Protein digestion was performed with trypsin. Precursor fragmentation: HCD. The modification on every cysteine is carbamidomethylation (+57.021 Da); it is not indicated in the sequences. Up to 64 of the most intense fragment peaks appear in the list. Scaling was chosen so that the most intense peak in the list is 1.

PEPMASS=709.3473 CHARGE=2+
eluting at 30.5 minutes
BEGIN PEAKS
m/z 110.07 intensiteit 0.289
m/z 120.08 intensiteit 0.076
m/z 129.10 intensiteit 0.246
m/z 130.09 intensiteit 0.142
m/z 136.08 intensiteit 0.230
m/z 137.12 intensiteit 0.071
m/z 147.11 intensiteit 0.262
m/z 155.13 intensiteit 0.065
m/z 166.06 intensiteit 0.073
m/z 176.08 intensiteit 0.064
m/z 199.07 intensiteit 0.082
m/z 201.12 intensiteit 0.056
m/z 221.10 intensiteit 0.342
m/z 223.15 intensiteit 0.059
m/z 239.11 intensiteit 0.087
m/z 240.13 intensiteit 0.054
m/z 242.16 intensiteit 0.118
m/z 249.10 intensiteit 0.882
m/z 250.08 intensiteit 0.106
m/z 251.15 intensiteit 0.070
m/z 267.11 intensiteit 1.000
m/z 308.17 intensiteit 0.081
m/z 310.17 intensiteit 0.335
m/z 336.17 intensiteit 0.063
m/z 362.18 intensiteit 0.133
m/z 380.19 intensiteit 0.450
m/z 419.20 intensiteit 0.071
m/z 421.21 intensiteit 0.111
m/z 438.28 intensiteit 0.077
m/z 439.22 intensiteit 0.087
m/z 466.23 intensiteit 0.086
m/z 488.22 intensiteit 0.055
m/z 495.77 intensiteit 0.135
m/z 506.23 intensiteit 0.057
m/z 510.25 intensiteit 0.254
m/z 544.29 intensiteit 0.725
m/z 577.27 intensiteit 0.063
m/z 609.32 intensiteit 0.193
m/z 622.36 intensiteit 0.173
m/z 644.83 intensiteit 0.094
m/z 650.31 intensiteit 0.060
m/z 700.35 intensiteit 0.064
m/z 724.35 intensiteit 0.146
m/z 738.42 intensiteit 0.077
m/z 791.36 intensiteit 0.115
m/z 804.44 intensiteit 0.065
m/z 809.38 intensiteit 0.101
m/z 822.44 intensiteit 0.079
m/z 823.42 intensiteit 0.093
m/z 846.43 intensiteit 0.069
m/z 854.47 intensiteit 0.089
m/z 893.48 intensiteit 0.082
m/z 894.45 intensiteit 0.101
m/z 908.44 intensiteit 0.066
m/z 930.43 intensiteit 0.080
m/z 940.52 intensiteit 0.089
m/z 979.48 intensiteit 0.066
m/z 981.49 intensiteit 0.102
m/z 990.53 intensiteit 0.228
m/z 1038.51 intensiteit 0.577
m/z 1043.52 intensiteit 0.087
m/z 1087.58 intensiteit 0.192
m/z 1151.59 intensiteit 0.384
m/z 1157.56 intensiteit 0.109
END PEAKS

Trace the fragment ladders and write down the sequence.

With a charge of 2+, the precursor at m/z 709.3473 amounts to 1416.680 Da as a neutral molecule.

y series | from C-terminus | start H2O + H+ (19.018):
y1 147.11: +128.09 = K
y2 310.17: +163.06 = Y
y3 439.22: +129.05 = E
y4 510.25: +71.03 = A
y5 609.32: +99.07 = V
y6 724.35: +115.03 = D
y7 823.42: +99.07 = V
y8 894.45: +71.03 = A
y9 981.49: +87.04 = S
y10 1038.51: +57.02 = G
y11 1151.59: +113.08 = L/I
Remaining mass between the last y ion and MH+: 266.10 = a gap that fits E + H (order open)

b series | from N-terminus | start H+ (1.007):
b2 267.11: +266.10 = a gap that fits E + H (order open)
b3 380.19: +113.08 = L/I
b? 809.38: +429.19 = a gap, left open
b? 908.44: +99.06 = V
b? 979.48: +71.04 = A
Last b ion to whole peptide (MH+, less water): 420.20 = a gap, left open

These singly charged ions give only part of the sequence: <266.10>LGSAVDVAEYK. Mass does not tell L from I, so L stands for either.

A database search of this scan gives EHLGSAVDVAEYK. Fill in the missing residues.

266.10 Da is EH, whose residues add up to 266.102.
Calculated mass 1416.689 Da; observed 1416.680 Da.

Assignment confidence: 0.99
Peak labels:
ion	m/z
y1	147.11
y2	310.17
y3	439.22
y4	510.25
y5	609.32
y6	724.35
y7	823.42
y8	894.45
y9	981.49
y10	1038.51
y11	1151.59
y12²⁺	644.83
b2	267.11
b3	380.19
b8	809.38
b9	908.44
b10	979.48
y1-H2O	129.10
y1-NH3	130.09
y3-H2O	421.21
b2-H2O	249.10
b3-H2O	362.18
b4-H2O	419.20
b5-H2O	506.23
b6-H2O	577.27
b8-H2O	791.36
a2	239.11
parent-H2O²⁺	700.35
internal HL-CO	223.15
internal HL	251.15
internal HLG	308.17
imm(H)	110.07
imm(Y)	136.08